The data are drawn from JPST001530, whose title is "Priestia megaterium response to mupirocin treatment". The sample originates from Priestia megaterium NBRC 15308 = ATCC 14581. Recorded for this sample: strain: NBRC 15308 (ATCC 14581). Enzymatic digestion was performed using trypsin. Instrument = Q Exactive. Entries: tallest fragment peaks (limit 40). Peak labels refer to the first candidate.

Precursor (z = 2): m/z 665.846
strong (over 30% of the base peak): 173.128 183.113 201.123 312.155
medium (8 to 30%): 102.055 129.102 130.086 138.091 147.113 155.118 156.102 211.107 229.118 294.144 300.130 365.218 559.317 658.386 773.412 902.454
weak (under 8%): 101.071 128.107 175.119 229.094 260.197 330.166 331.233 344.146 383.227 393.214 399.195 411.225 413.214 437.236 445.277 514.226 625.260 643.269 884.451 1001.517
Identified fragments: 102.055 -> a1 | 129.102 -> y1-H2O | 130.086 -> y1-NH3 | 147.113 -> y1 | 201.123 -> a2 | 211.107 -> b2-H2O | 229.094 -> NN internal | 229.118 -> b2 | 260.197 -> y2 | 300.130 -> NNA internal | 312.155 -> b3-H2O | 330.166 -> b3 | 331.233 -> y3 | 344.146 -> VED internal | 399.195 -> VNNA internal | 411.225 -> b4-H2O | 413.214 -> NNAL internal | 445.277 -> y4 | 559.317 -> y5 | 658.386 -> y6 | 773.412 -> y7 | 884.451 -> y8-H2O | 902.454 -> y8 | 1001.517 -> y9
Leading candidate: EVTVEDVNNALK
Probability correct: 0.99
Mods: none | Chemical formula: C56H95N15O22 | Calculated monoisotopic mass: 1329.6776 Da | Protein: Glyceraldehyde-3-phosphate dehydrogenase (gap, A0AAX6BS42) | Protein positions: 251-262 | Organism: Priestia megaterium | Observed mass: 1329.677 Da